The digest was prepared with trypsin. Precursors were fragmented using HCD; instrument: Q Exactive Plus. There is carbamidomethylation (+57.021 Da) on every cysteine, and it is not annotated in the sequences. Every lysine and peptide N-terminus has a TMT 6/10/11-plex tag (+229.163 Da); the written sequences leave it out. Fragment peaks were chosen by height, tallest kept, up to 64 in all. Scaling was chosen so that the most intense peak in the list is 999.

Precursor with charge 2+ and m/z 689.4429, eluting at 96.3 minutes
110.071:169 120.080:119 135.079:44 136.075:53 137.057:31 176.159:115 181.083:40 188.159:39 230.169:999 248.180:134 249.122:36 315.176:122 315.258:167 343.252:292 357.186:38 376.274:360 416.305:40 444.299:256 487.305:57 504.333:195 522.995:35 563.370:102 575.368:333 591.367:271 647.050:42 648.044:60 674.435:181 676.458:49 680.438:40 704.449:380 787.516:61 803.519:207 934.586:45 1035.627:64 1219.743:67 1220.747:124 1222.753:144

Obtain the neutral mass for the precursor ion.
1376.871 Da. Working: subtract the proton mass 1.00728 from the m/z, then multiply by 2.

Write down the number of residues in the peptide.
Residue count: 8.

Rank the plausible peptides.
LTFLVAQK
Estimated probability: 99%
Not ruled out: none close

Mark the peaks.
376.274 is y1, 504.333 is y2, 575.368 is y3, 674.435 is y4, 787.516 is y5, 934.586 is y6, 1035.627 is y7, 343.252 is b1, 444.299 is b2, 591.367 is b3, 704.449 is b4, 803.519 is b5, 487.305 is y2-17, 315.258 is a1, 416.305 is a2, 563.370 is a3, 676.458 is a4, 680.438 is prec-18(2+), 249.122 is internal TF, 120.080 is Imm-F, 230.169 is tag ion

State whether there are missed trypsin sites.
Zero.

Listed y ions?
y1, y2, y3, y4, y5, y6 and y7.